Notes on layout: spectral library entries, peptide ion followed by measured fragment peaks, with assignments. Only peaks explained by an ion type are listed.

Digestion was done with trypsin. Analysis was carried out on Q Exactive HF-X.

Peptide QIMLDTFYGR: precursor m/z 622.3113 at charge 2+
101.07 7 a1
104.05 46 imm. M
120.08 11 imm. F
136.08 11 imm. Y
158.09 7 y1-NH3
175.12 18 y1
214.15 75 a2
217.14 17 int IM-CO
224.14 33 b2-H2O
229.12 6 int LD
232.14 10 y2
242.15 19 b2
245.13 6 int IM
355.18 15 b3-H2O
356.16 21 b3-NH3
360.16 7 int MLD
373.19 7 b3
378.18 10 y3-NH3
395.20 15 y3
542.27 16 y4
583.29 6 b5-H2O
613.30 17 prec-H2O++
643.32 82 y5
740.33 9 y6-H2O
758.34 76 y6
871.43 48 y7
1002.47 100 y8
Match confidence: very high, 99%

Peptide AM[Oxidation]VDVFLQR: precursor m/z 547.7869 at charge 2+
101.07 3 imm. Q
120.08 13 imm. F
155.08 28 b2-CH4SO
158.09 4 y1-NH3
175.12 34 y1
215.10 5 int VD
219.08 92 b2
219.11 12 int M[Oxidation]V-CO
247.11 5 int M[Oxidation]V
254.15 7 b3-CH4SO
261.16 3 int FL
286.15 14 y2-NH3
303.18 12 y2
314.17 5 int VDV
318.15 7 b3
362.13 6 int M[Oxidation]VD
362.17 5 int DVF
369.17 8 b4-CH4SO
399.24 6 y3-NH3
416.26 13 y3
433.17 11 b4
515.79 19 prec-CH4SO++
563.33 44 y4
662.40 71 y5
777.42 79 y6
876.49 100 y7
Match confidence: very high, 99%

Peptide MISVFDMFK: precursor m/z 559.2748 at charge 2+
104.05 25 imm. M
120.08 9 imm. F
129.10 6 y1-H2O
130.09 3 y1-NH3
147.11 8 y1
159.11 9 int SV-CO
187.11 11 int SV
201.12 2 int IS
217.14 100 a2
219.08 1 int DM-CO
245.13 12 b2
247.07 3 int DM
251.12 2 int MF-CO
263.10 5 int FD
276.17 2 y2-H2O
279.11 2 int MF
294.18 15 y2
314.15 3 b3-H2O
332.16 3 b3
334.17 2 int SVF
362.17 3 int VFD
394.14 6 int FDM
425.22 13 y3
449.20 15 int SVFD
540.25 7 y4
687.31 15 y5
786.38 4 y6
873.41 30 y7
986.49 3 y8
Match confidence: very high, 99%

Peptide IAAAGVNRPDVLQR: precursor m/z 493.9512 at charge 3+
115.09 7 int AA-CO
143.08 8 int AA
157.13 100 a2
175.12 36 y1
185.13 70 b2
256.16 10 b3
286.15 6 y2-NH3
416.26 10 y3
515.33 24 y4
577.33 26 y10++
612.84 29 y11++
648.36 96 y12++
683.88 67 y13++
727.41 16 y6
980.52 7 y8-NH3
Match confidence: very high, 99%